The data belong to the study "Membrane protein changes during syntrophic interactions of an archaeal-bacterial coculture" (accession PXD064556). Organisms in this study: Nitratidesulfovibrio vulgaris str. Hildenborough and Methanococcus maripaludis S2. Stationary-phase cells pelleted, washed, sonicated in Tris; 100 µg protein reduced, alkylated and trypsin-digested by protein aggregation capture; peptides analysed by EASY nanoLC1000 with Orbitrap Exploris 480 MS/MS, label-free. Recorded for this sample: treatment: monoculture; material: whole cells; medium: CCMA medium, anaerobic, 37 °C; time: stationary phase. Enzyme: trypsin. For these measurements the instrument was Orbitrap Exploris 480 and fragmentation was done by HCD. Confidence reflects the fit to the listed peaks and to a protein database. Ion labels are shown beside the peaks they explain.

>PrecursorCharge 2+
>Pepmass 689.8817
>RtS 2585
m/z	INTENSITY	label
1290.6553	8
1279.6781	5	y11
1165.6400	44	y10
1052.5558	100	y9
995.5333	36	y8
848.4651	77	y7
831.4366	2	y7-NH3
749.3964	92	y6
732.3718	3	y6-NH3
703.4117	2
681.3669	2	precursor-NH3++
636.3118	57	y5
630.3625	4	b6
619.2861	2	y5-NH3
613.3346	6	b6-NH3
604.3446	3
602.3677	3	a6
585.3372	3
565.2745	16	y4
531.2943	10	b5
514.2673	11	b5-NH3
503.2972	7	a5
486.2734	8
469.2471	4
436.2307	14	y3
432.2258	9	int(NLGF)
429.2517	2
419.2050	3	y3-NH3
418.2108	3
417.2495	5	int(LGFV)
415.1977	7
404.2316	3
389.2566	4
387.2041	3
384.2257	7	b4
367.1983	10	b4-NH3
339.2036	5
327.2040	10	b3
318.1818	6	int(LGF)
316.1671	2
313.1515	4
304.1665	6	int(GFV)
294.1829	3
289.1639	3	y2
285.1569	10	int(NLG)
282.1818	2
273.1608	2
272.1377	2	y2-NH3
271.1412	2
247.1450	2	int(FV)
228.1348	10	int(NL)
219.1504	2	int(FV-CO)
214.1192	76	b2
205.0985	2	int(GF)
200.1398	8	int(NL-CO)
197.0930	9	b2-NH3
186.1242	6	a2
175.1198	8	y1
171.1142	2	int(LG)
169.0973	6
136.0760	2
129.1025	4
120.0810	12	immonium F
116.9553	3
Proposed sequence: VNLGFVIAEFNR
Reliability: 99%
Alternatives: none
Molecular formula: C64H99N17O17; Error: +6.1 ppm; Bond coverage: 11 of 11; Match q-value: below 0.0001; From protein: 6,7-dimethyl-8-ribityllumazine synthase (ribH, P61730); Location: 2-13; Taxon: Methanococcus maripaludis; Order not fixed by the main ion series: none